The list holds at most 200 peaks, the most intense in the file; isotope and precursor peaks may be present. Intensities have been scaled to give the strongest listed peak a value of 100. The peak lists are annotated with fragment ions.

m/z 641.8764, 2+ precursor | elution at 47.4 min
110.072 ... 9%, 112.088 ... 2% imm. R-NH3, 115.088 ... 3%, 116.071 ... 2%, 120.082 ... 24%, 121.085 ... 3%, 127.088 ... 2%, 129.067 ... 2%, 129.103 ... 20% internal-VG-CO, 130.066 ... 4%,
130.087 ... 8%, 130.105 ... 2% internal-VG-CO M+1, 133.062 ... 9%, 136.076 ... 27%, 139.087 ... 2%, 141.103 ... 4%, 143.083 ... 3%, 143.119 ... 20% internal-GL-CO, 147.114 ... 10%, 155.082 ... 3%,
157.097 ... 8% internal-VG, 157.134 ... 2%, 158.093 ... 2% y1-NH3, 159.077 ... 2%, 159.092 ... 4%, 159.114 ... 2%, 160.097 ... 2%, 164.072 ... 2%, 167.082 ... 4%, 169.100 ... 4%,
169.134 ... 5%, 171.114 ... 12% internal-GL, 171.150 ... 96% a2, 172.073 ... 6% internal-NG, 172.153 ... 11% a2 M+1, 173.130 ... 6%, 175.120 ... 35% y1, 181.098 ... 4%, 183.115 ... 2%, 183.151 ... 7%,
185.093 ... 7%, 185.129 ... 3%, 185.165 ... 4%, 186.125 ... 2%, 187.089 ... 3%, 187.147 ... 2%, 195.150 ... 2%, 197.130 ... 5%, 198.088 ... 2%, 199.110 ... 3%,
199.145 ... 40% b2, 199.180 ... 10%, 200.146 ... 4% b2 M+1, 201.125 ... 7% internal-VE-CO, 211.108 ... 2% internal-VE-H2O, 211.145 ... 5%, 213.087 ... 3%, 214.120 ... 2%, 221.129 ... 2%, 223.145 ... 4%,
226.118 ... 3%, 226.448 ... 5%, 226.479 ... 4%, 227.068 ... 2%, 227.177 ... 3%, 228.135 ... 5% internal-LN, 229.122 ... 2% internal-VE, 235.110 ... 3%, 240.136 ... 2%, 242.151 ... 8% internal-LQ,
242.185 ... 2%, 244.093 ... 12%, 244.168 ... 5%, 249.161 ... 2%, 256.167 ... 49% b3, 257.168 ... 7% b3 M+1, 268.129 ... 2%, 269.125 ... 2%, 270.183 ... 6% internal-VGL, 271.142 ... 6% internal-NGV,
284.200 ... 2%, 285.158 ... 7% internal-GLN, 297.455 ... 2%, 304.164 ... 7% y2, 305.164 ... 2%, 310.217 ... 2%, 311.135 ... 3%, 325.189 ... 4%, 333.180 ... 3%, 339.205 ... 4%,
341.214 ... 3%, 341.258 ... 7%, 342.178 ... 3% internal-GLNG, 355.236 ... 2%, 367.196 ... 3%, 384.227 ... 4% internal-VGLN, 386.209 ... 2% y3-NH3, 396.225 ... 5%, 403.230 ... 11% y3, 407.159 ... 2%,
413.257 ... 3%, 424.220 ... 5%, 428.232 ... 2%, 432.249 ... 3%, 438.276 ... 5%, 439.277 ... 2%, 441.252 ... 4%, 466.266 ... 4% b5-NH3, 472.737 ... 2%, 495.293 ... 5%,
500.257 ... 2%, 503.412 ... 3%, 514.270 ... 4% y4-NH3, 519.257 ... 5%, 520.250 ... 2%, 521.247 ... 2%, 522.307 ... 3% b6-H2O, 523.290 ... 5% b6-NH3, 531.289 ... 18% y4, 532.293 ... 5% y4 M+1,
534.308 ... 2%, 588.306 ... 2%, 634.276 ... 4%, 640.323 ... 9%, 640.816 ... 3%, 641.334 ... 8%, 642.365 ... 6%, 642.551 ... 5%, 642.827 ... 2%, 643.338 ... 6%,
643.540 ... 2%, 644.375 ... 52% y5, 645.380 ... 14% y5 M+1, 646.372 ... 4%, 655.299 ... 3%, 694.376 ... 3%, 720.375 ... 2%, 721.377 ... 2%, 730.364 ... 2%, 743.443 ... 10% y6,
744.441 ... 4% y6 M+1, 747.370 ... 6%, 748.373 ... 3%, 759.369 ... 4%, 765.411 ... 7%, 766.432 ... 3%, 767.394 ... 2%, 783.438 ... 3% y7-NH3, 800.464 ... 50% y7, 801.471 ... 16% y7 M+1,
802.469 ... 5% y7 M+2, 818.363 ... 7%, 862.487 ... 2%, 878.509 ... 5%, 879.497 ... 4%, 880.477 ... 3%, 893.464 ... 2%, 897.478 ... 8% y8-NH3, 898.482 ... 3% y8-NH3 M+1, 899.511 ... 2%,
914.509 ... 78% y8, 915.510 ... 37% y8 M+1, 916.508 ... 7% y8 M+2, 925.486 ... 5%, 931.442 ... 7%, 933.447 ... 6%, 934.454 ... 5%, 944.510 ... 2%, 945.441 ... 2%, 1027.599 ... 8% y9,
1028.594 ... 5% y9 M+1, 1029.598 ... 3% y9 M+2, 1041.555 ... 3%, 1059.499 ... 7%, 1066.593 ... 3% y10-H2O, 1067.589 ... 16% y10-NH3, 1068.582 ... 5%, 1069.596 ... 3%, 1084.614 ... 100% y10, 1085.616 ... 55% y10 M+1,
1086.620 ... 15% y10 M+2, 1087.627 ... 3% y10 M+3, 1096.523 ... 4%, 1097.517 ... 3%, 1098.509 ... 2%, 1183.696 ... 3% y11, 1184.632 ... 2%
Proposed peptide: VVGLNGVLQVER
Chance of being right: 0.99
Precursor error: -1.7 ppm
Bond coverage: 11 of 11
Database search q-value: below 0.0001
Measured neutral mass: 1281.738 Da
Order taken from the database: none

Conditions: The proteins underwent trypsin digestion. Ions fragmented via HCD.